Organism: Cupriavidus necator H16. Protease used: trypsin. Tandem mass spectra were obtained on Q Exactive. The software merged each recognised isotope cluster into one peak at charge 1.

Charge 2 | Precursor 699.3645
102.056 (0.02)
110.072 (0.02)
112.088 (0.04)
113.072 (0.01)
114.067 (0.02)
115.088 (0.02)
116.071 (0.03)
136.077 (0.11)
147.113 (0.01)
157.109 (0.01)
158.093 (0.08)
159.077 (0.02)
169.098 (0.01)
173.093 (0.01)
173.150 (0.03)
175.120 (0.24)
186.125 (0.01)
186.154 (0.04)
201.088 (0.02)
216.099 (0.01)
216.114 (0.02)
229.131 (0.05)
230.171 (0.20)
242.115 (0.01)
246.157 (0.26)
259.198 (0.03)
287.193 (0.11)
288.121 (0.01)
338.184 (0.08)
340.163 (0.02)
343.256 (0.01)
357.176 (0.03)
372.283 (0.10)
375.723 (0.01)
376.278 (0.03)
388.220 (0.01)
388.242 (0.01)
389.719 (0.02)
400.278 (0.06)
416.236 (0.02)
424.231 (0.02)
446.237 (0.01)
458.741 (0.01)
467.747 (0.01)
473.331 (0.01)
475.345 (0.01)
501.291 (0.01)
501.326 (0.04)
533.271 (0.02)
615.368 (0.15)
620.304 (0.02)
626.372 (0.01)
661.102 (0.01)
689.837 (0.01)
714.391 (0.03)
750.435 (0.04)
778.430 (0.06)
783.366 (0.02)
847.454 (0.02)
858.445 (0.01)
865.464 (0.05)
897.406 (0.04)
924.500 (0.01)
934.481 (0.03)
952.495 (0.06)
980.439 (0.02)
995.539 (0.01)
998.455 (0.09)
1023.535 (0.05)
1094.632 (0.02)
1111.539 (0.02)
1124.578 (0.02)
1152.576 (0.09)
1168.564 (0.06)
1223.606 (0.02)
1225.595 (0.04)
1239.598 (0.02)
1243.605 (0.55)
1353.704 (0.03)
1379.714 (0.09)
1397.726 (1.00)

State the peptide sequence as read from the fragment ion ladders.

Precursor at m/z 699.3645 and 2+, hence neutral mass 1396.714 Da.

The y ladder begins at 19.018 (water plus a proton) and is read from the C-terminus:
y1 175.120: +156.102 = R
y2 246.157: +71.037 = A
y4 446.237: +200.080 = possibly A + E
y5 533.271: +87.034 = S
y6 620.304: +87.033 = S
y7 783.366: +163.062 = Y
y8 897.406: +114.040 = N
y9 998.455: +101.049 = T
y10 1111.539: +113.084 = L/I
Taking the last y ion from MH+ leaves 286.18 = G with the terminal +229.16

b ladder from the N-terminus, baseline proton = 1.007:
b1 287.193: +286.186 = G with the terminal +229.16
b2 400.278: +113.085 = L/I
b3 501.326: +101.048 = T
b4 615.368: +114.042 = N
b5 778.430: +163.062 = Y
b6 865.464: +87.034 = S
b7 952.495: +87.031 = S
b8 1023.535: +71.040 = A
b9 1152.576: +129.041 = E
b10 1223.606: +71.030 = A
Last b -> MH+ - H2O (whole peptide): 156.11 = R

For the matched peptide, (+229.16)-GITNYSSAEAR, the calculated mass is 1396.715 Da. The mass differences alone cannot distinguish L from I.

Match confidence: 0.99
Labelled peaks: 1397.726: precursor | 246.157: y2 | 175.120: y1 | 230.171: intact tag | 615.368: b4 | 136.077: immonium Y | 287.193: b1 | 372.283: a2 | 1152.576: b9 | 998.455: y9 | 158.093: y1-NH3 | 400.278: b2 | 952.495: b7 | 778.430: b5 | 1023.535: b8 | 865.464: b6 | 229.131: y2-NH3 | 750.435: a5 | 501.326: b3 | 897.406: y8 | 112.088: immonium R-NH3 | 259.198: a1 | 934.481: b7-H2O | 1111.539: y10 | 1124.578: a9 | 102.056: immonium E | 1223.606: b10 | 620.304: y6 | 783.366: y7 | 980.439: y9-H2O | 847.454: b6-H2O | 533.271: y5 | 924.500: a7 | 157.109: y1-H2O | 446.237: y4 | 995.539: a8 | 288.121: internal SAE | 473.331: a3